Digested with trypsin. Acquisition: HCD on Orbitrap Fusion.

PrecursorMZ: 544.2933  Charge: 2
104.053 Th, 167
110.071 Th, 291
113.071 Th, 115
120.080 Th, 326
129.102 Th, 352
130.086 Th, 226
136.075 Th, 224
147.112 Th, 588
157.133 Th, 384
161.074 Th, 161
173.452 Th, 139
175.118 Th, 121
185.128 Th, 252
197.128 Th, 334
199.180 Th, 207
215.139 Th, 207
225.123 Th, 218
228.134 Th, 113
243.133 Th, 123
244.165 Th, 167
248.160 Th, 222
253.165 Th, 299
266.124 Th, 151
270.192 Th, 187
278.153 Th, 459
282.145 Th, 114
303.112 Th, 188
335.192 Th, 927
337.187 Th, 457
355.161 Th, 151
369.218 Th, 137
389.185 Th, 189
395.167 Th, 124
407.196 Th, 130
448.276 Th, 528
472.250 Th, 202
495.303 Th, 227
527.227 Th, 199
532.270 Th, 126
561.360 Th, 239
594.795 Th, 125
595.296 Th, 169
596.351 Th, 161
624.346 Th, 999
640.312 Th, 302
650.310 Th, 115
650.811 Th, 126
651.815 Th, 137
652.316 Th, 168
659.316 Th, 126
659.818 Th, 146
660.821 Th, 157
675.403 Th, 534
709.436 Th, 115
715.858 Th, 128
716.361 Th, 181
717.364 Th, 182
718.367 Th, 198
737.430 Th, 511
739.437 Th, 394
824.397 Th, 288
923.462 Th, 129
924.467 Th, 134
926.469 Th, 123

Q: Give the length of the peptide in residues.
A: Its length is 10 residues.

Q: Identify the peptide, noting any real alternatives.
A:
  (-17.03)-QLGMNIISTK (99%)

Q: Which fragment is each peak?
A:
immonium M 104.05
y1-H2O+ 129.10
y1-NH3+ 130.09
y1+ 147.11
a2+ 197.13
b2+ 225.12
y2+ 248.16
b3+ 282.15
internal GMN 303.11
y3+ 335.19
y4+ 448.28
b5+ 527.23
y5+ 561.36
b6+ 640.31
y6+ 675.40
b9-H2O+ 923.46
b9-H2O+ M+1 924.47

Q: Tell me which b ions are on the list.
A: b2, b3, b5 and b6.

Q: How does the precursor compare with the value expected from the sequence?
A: With a calculated m/z of 544.2944, the error comes to -2.1 ppm.

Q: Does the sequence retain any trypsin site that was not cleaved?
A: No.